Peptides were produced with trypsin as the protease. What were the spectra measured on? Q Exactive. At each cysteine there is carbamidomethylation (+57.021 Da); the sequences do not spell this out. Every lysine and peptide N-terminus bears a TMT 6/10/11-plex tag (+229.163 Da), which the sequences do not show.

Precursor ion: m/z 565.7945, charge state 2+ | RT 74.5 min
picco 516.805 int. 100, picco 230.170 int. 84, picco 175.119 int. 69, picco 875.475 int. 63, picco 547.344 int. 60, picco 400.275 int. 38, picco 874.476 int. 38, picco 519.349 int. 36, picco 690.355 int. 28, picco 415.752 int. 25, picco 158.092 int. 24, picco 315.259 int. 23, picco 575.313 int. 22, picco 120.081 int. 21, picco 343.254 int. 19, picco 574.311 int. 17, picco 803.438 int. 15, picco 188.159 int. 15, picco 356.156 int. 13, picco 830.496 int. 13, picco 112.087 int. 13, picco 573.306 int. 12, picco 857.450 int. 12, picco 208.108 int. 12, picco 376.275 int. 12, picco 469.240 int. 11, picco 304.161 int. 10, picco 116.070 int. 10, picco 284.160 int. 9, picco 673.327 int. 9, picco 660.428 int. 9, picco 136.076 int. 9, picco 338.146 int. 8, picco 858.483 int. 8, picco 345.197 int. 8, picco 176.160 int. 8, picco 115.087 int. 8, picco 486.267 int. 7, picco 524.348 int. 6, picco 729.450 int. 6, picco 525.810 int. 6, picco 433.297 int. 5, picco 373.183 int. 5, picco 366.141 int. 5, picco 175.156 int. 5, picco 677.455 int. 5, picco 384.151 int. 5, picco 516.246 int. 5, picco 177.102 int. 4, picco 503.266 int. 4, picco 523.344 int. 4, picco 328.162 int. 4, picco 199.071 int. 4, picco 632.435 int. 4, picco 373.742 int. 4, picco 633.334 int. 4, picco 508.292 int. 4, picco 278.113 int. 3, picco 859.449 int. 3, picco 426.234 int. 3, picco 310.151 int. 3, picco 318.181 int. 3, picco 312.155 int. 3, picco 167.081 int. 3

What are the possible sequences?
{"LGFLS(ph)ER": "99%"}

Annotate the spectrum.
immonium R-NH3 = 112.09, immonium F = 120.08, y1-NH3 = 158.09, y1 = 175.12, whole tag = 230.17, y2 = 304.16, a1 = 315.26, internal-GFL = 318.18, b1 = 343.25, y3-H3PO4 = 373.18, b2 = 400.28, y4-H3PO4 = 486.27, precursor-H3PO4 2+ = 516.81, a3 = 519.35, b3 = 547.34, a4 = 632.44, y5-H3PO4 = 633.33, b4 = 660.43, y6-H3PO4 = 690.36, b5-H3PO4 = 729.45

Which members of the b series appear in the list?
b1, b2, b3 and b4.